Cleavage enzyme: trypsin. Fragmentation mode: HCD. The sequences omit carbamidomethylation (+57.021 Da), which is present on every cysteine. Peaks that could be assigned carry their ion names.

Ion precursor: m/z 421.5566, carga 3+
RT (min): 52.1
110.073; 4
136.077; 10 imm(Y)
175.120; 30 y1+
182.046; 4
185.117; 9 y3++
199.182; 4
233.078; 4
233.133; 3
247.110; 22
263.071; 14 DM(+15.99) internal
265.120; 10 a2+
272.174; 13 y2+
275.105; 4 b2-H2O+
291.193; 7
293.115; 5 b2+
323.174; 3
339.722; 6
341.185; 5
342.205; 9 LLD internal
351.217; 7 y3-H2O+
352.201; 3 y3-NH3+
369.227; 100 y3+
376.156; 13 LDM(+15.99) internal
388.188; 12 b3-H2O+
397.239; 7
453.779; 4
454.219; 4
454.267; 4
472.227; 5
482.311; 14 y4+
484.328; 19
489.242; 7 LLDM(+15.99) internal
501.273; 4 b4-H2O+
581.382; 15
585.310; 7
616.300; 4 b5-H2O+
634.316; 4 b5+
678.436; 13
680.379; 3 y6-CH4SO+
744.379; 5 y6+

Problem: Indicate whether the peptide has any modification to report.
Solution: Yes, as follows: oxidation on M6.

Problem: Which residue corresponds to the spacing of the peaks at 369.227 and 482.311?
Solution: The residue mass of leucine or isoleucine (L/I) is 113.084, which matches the gap of 113.084.

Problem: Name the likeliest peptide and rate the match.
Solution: EYLLDM(+15.99)IPPR
How sure: 99%

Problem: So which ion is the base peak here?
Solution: The peak at m/z 369.227 is assigned to y3+, which represents the last 3 residues (PPR), charge 1+.

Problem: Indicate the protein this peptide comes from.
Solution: Transcriptional repressor p66-alpha (GATAD2A, Q86YP4), residues 615 to 624; it is shared, with other genes numbering 1.

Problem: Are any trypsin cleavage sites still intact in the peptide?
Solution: Zero missed sites.

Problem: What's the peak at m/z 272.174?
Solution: The peak at m/z 272.174 comes from y2+, that is, the last 2 residues (PR), charge 1+.